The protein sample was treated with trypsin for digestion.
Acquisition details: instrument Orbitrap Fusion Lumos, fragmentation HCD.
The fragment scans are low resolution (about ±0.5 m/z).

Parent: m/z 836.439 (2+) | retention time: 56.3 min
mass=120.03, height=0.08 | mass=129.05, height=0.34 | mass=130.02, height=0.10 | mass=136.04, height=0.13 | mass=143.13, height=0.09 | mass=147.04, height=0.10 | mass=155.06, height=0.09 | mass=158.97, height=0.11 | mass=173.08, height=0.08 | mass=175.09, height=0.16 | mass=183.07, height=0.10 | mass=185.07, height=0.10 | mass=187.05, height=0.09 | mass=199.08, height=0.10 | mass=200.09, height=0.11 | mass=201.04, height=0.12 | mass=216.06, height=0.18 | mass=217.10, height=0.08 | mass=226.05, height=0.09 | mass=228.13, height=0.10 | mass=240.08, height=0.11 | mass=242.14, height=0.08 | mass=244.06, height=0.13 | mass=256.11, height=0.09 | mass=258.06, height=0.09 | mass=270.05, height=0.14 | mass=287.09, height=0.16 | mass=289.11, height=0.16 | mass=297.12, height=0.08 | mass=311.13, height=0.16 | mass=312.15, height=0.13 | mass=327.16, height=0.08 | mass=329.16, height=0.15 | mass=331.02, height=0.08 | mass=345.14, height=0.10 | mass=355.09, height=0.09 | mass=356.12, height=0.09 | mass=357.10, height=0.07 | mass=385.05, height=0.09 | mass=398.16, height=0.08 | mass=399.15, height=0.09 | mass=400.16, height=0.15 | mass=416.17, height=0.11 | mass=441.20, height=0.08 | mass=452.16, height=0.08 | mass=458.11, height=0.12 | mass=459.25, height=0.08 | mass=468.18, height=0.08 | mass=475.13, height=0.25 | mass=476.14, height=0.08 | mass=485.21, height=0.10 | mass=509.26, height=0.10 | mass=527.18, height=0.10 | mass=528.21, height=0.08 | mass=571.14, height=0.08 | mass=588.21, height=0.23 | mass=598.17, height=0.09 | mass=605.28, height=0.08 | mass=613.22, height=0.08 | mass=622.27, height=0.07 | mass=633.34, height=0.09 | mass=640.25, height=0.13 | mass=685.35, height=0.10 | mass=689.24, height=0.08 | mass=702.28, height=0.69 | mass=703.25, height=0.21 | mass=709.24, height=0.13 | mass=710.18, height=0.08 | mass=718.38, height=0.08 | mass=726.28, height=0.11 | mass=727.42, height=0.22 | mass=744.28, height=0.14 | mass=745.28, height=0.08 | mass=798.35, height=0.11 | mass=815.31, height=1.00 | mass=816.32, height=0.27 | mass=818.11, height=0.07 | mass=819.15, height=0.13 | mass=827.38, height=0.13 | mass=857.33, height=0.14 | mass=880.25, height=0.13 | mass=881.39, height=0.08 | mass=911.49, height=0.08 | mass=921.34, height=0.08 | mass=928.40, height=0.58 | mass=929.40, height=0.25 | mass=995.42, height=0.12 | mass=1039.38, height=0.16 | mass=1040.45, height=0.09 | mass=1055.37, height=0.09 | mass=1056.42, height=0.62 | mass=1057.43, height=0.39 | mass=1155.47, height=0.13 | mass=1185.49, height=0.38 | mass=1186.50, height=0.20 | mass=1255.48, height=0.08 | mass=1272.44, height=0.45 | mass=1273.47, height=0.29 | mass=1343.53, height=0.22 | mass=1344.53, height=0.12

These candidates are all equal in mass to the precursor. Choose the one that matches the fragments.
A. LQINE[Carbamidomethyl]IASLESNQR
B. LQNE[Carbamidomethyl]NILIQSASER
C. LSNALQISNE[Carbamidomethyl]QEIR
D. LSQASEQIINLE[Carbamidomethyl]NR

D, sequence LSQASEQIINLE[Carbamidomethyl]NR. Per candidate, the matched b and y ions number 7 for A, 6 for B, 4 for C and 16 for D.

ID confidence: highly likely, 90%
Peak labels:
175.09,y1 +R
289.11,y2 +N
475.13,y3 +E[Carbamidomethyl]
588.21,y4 +L
702.28,y5 +N
815.31,y6 +I
928.40,y7 +I
1056.42,y8 +Q
1185.49,y9 +E
1272.44,y10 +S
1343.53,y11 +A
201.04,b2 +LS
329.16,b3 +Q
400.16,b4 +A
744.28,b7 +SEQ
857.33,b8 +I
458.11,y3-17
571.14,y4-17
798.35,y6-17
911.49,y7-17
183.07,b2-18
311.13,b3-18
598.17,b6-18
726.28,b7-18
173.08,a2
827.38,parent-18^2
476.14,y3 13C
703.25,y5 13C
745.28,b7 13C
816.32,y6 13C
929.40,y7 13C
1057.43,y8 13C
1186.50,y9 13C
1273.47,y10 13C
1344.53,y11 13C